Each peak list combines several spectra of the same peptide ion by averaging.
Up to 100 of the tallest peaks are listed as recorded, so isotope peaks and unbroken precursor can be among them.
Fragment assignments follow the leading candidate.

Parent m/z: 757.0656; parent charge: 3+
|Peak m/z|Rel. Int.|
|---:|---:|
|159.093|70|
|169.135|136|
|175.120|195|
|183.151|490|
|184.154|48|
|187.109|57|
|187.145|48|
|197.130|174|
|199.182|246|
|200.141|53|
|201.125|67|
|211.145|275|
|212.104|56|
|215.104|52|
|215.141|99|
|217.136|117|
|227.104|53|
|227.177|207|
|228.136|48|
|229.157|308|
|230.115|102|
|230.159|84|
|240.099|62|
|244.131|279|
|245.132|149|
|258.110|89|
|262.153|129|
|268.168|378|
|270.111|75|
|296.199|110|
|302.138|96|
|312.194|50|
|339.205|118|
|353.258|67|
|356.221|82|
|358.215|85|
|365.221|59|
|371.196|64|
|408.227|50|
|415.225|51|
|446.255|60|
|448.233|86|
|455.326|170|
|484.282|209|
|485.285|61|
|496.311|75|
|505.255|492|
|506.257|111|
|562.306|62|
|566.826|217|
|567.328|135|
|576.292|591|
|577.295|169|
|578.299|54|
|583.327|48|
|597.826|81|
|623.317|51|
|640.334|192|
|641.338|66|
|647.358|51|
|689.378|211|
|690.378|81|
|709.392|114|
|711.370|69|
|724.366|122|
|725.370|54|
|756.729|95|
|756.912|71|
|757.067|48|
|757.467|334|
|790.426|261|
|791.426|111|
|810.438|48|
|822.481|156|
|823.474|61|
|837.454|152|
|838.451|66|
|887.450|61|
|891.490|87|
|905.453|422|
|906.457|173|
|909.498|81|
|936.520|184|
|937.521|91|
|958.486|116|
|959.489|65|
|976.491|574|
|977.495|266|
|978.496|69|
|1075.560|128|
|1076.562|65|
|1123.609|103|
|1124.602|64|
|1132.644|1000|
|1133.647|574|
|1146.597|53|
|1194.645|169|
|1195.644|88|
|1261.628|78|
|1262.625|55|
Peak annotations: 159.093 [imm. W], 175.120 [y1], 187.109 [int. SV], 187.145 [int. TL-CO], 197.130 [int. TL-H2O], 199.182 [a2], 201.125 [int. LS], 215.104 [int. VD], 215.141 [int. TL], 227.177 [b2], 230.115 [int. EQ-CO], 240.099 [int. EQ-H2O], 258.110 [int. EQ], 262.153 [y2], 302.138 [int. SVD], 339.205 [int. PQL], 356.221 [b3], 371.196 [int. IEQ], 415.225 [int. LSVD], 448.233 [y3], 484.282 [b4], 485.285 [b4 M+1], 505.255 [y4], 506.257 [y4 M+1], 576.292 [y5], 577.295 [y5 M+1], 578.299 [y5 M+2], 640.334 [int. PQLSVD], 641.338 [int. PQLSVD M+1], 689.378 [y6], 690.378 [y6 M+1], 709.392 [b6], 724.366 [y14^2], 757.067 [precursor^3], 790.426 [y7], 791.426 [y7 M+1], 822.481 [b7], 823.474 [b7 M+1], 887.450 [y8-H2O], 905.453 [y8], 906.457 [y8 M+1], 958.486 [y9-H2O], 959.489 [y9-H2O M+1], 976.491 [y9], 977.495 [y9 M+1], 978.496 [y9 M+2], 1075.560 [y10], 1076.562 [y10 M+1], 1123.609 [b10], 1124.602 [b10 M+1], 1146.597 [y11], 1194.645 [b11], 1195.644 [b11 M+1], 1261.628 [y12], 1262.625 [y12 M+1]
Proposed peptide: IIEQPQLSVDAVADTLAGWSR, 99%
Molecular formula: C100H161N27O33
Calculated mass: 2268.1750 Da
Intensity explained: 53%
Backbone bonds with an ion: 17 of 20

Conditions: The sample comes from Escherichia coli. For these spectra the fragmentation method was HCD.